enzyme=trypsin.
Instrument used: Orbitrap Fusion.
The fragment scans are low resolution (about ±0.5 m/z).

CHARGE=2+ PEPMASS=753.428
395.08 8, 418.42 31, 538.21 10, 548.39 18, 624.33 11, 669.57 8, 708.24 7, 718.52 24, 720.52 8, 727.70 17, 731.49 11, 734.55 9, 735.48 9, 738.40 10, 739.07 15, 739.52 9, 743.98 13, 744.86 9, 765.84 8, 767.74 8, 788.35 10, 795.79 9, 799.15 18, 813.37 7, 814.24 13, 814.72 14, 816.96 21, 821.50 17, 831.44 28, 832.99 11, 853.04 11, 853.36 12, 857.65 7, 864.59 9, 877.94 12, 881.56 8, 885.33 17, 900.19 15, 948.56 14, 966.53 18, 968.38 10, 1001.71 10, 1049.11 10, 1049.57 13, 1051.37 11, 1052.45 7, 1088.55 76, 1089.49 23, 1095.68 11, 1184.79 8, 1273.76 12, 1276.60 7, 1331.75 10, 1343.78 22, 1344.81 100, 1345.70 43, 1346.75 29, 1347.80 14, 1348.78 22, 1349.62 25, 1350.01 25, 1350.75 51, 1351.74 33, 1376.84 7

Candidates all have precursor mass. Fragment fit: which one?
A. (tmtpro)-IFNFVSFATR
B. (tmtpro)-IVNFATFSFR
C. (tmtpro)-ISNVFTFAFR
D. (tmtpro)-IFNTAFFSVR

C, i.e. (tmtpro)-ISNVFTFAFR. b and y ions matched: 3 for A, 4 for B, 9 for C and 3 for D.

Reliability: almost certain
Interpreted peaks: 788.35 is y6; 395.08 is y6 2+; 1001.71 is y8; 1088.55 is y9; 418.42 is b1; 718.52 is b4; 966.53 is b6; 1184.79 is b8; 1331.75 is b9; 624.33 is y5-NH3; 948.56 is b6-H2O; 1095.68 is b7-H2O; 1089.49 is y9 isotope